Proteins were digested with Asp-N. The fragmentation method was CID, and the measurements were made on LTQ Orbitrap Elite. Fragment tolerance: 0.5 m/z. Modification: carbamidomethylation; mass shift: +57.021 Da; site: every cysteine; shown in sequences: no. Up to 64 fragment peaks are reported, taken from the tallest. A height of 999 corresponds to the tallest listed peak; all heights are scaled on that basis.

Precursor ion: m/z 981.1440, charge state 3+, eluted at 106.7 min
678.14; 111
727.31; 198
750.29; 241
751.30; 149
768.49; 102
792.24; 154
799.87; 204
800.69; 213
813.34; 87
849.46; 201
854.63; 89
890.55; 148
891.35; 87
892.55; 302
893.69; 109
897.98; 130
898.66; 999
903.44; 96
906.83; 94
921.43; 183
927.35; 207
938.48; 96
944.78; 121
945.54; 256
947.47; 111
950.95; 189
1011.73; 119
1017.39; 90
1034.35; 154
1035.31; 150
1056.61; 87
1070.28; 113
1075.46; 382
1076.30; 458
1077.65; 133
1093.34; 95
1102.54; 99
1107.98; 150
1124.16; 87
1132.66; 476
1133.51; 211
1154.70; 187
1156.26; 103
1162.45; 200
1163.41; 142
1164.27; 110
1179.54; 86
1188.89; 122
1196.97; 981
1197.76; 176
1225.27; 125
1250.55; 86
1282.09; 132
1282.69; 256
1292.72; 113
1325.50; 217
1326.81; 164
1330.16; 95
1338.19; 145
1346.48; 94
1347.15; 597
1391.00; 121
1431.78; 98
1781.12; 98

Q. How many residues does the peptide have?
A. The peptide is 26 residues long.

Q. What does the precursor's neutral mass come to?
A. Computed: 2940.410 Da. Method: (m/z − 1.00728) × 3.

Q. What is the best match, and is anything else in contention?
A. {"DEIQQLSLKVFESVYKNQNQGNESSG": "secure"}

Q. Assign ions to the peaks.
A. y7 at 678.14, b6 at 727.31, b13-H2O++ at 750.29, y8 at 792.24, b14-H2O++ at 799.87, b15++ at 890.55, b8 or b24+++ at 927.35, b16-H2O++ at 945.54, b17++ at 1011.73, y10 at 1034.35, b18++ at 1075.46, y20++ at 1107.98, b19++ at 1132.66, b10 at 1154.70, y11 at 1162.45, y11 isotope at 1163.41, b20++ at 1196.97, b21++ at 1225.27, b22++ at 1282.09, y23++ at 1292.72, y12 at 1325.50, b23++ at 1347.15

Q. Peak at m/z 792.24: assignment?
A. The peak at m/z 792.24 belongs to y8, i.e. the last 8 residues (NQGNESSG), charge 1+.